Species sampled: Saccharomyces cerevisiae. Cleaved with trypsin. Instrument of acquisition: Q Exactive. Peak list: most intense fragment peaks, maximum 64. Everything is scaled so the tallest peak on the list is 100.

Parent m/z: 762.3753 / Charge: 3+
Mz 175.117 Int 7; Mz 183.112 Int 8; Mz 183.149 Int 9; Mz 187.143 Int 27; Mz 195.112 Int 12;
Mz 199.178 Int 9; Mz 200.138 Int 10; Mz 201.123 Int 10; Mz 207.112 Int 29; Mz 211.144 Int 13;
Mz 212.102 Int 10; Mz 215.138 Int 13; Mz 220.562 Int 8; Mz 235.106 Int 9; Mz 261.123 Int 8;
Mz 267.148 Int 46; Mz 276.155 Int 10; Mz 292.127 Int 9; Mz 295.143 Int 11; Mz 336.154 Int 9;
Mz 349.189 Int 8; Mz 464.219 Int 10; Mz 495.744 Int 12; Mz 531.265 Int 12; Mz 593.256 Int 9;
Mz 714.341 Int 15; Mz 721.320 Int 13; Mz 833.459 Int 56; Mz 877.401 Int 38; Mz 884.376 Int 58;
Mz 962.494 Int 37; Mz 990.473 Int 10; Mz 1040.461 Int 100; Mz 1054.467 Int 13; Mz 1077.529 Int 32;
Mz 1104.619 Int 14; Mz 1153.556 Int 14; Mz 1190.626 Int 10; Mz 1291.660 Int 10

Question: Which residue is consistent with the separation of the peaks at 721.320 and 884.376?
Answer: Gap: 163.056 | Match: tyrosine (Y) | Residue mass: 163.063

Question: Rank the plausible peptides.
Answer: VNQGSLDYLAALGVYQEDMAK
How sure: very high, 99%

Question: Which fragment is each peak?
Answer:
- 200.138: y2-H2O+
- 201.123: y2-NH3+
- 349.189: y3+
- 464.219: y4+
- 593.256: y5+
- 714.341: b7+
- 721.320: y6+
- 877.401: b8+
- 884.376: y7+
- 962.494: a9+
- 990.473: b9+
- 1040.461: y9+
- 1153.556: y10+

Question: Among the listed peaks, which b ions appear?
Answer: b7, b8 and b9.

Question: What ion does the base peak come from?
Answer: What appears at m/z 1040.461 is y9+, namely the last 9 residues (GVYQEDMAK), charge 1+.

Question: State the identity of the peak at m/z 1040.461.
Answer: The ion at m/z 1040.461 is y9+, corresponding to the last 9 residues (GVYQEDMAK), charge 1+.